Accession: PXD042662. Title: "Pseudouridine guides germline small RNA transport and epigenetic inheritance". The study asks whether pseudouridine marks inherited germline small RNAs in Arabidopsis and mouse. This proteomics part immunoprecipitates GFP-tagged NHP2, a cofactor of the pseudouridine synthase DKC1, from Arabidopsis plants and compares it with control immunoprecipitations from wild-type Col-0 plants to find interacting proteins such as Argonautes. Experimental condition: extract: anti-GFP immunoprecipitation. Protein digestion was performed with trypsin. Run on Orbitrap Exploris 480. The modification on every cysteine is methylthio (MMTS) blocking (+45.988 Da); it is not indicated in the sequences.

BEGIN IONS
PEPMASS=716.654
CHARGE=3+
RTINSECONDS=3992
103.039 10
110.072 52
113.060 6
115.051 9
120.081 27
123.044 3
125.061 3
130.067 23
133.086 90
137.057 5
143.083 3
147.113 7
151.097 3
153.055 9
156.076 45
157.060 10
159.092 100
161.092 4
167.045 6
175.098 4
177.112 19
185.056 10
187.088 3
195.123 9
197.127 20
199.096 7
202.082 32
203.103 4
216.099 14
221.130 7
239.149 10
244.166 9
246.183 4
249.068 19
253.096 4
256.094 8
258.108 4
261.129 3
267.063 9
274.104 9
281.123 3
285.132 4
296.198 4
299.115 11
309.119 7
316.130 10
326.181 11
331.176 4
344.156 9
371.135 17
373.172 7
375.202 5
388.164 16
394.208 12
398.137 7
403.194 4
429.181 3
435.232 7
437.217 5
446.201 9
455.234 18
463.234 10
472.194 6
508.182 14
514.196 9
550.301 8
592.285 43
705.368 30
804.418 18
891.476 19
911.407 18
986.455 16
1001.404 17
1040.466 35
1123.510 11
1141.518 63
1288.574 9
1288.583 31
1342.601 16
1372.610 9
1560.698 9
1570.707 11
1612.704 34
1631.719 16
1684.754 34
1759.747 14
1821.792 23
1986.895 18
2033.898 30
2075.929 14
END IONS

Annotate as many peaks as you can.
y1+ +H: 156.076
y3+ +GL: 326.181
y4+ +E: 455.234
y5+ +H: 592.285
y6+ +L: 705.368
y8+ +SV: 891.476
y9+ +C: 1040.466
y10+ +T: 1141.518
y11+ +F: 1288.583
y14+ +GNT: 1560.698
y15+ +A: 1631.719
b2+ +SN: 202.082
b3+ +W: 388.164
y4-H2O+: 437.217
y10-H2O+: 1123.510
b2-NH3+: 185.056
b3-NH3+: 371.135
int(NT): 216.099
int(EAG): 258.108
int(WE): 316.130
int(AGNT): 344.156
immonium H: 110.072
immonium F: 120.081
immonium W: 159.092

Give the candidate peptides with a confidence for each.
SNWEAGNTFTCSVLHEGLH
ID confidence: good

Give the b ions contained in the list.
b2 and b3.

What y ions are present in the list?
y1, y3, y4, y5, y6, y8, y9, y10, y11, y14 and y15.

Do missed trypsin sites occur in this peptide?
None.